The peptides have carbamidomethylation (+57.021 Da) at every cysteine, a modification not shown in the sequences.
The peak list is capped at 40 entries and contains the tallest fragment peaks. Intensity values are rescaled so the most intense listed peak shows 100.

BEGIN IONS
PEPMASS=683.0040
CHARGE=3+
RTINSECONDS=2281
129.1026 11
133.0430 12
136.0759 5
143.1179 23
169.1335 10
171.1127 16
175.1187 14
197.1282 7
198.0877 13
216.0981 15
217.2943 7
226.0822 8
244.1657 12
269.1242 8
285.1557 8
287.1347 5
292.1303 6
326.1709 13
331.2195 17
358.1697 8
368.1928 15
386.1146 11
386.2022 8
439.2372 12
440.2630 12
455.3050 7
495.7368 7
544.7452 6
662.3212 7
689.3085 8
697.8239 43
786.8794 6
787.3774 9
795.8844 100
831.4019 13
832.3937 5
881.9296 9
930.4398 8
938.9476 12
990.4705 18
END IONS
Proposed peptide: AVNTAPVPGQTPHDESDRR
Confidence: 90%
Close rivals: none in contention
Modified residues: none
Elemental formula: C84H135N29O31
Calculated mass: 2045.9879 Da
Precursor error: +1.1 ppm
Explained intensity: 70%
Backbone bonds with an ion: 8 of 18
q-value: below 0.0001
Residues whose order the peaks leave open: A1-V2, P6-V7, P8-D14, E15-D17
Annotation:
175.1187 → y1+
331.2195 → y2+
662.3212 → y5+
697.8239 → y12++
795.8844 → y14++
831.4019 → y15++
881.9296 → y16++
938.9476 → y17++
171.1127 → b2+
285.1557 → b3+
386.2022 → b4+
689.3085 → y12-NH3++
786.8794 → y14-H2O++
787.3774 → y14-NH3++
930.4398 → y17-NH3++
368.1928 → b4-H2O+
143.1179 → a2+
169.1335 → int. PV-CO
197.1282 → int. PV
198.0877 → int. NT-H2O
216.0981 → int. NT
269.1242 → int. NTA-H2O
287.1347 → int. NTA

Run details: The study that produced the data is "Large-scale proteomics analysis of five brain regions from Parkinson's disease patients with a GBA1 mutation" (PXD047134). Organism(s): Homo sapiens. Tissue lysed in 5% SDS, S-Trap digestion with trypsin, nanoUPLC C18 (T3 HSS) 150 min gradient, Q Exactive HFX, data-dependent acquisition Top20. Experimental condition: material: brain tissue; clinical group: idiopathic Parkinson's disease. The proteins underwent trypsin digestion. The data were collected using HCD fragmentation.